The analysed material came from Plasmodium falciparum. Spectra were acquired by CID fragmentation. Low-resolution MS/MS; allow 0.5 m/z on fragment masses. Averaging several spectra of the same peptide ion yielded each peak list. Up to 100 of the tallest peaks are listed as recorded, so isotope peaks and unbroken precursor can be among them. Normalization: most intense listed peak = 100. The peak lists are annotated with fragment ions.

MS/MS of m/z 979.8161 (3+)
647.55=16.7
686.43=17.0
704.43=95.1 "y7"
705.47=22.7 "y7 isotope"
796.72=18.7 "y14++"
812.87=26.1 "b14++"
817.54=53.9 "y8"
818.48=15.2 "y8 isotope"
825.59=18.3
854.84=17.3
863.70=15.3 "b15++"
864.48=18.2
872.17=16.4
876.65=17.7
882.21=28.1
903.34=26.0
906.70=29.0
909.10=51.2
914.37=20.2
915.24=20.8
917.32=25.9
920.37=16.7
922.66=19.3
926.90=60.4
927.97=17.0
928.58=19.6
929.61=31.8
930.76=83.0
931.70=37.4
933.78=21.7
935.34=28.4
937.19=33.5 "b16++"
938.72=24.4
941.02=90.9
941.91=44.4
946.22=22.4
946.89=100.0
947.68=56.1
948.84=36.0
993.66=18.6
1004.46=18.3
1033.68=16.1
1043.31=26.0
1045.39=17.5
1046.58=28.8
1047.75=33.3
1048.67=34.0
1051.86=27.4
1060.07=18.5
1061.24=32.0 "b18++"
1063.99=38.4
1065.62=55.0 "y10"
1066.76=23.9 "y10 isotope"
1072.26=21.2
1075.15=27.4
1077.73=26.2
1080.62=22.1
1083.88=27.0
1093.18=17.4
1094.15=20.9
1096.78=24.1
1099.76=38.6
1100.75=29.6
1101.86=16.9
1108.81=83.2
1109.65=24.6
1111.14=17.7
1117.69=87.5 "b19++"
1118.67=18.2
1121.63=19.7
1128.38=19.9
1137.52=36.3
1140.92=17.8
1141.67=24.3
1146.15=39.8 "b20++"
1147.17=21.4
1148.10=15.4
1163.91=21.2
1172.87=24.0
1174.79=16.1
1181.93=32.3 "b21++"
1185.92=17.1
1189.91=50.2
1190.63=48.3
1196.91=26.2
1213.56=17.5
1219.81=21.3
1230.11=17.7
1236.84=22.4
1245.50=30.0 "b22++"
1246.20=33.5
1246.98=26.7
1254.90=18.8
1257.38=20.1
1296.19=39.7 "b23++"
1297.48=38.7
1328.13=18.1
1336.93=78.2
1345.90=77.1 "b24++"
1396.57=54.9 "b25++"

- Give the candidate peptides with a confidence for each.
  {"IVESHVMTTFSNYDTFTFLGAQTVTK": "99%"}

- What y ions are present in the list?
  y7, y8, y10 and y14.

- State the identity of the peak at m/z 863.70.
  At m/z 863.70 the ion is b15++, which denotes the first 15 residues (IVESHVMTTFSNYDT), charge 2+.

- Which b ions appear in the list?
  b14, b15, b16, b18, b19, b20, b21, b22, b23, b24 and b25.